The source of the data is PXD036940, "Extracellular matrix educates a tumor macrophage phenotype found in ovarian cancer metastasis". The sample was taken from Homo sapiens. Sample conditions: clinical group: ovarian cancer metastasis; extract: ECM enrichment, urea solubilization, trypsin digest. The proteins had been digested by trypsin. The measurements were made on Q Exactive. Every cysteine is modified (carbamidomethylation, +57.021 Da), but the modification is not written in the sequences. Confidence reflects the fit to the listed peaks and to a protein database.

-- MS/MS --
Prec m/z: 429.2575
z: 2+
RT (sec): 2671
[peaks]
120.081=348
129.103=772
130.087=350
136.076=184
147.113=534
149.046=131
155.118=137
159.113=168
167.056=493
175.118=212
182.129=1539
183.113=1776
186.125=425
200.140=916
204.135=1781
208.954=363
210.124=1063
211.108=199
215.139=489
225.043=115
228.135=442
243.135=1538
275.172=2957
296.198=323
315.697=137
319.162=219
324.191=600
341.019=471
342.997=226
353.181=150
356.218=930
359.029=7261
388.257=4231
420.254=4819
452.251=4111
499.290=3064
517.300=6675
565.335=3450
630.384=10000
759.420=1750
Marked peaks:
- y1 +K, 147.113
- y2 +G, 204.135
- y3 +A, 275.172
- y4 +L, 388.257
- y5 +E, 517.300
- y6 +I, 630.384
- y6^2, 315.697
- b2 +QV, 228.135
- y1-H2O, 129.103
- y1-NH3, 130.087
- y2-H2O, 186.125
- y5-H2O, 499.290
- b2-H2O, 210.124
- b2-NH3, 211.108
- b3-NH3, 324.191
- b4-H2O, 452.251
- b5-H2O, 565.335
- a2, 200.140
- precursor-H2O^2, 420.254
- int(IE-CO), 215.139
- int(IE), 243.135
- int(IEL), 356.218
Shortlist:
- QVIELAGK, probability 99%
Calculated mass: 856.5018 Da
Explained intensity: 76%
Bond coverage: 6 of 7
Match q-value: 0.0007
Taxon: Homo sapiens
Observed mass: 856.500 Da
Residues the ladder does not order: Q1-V2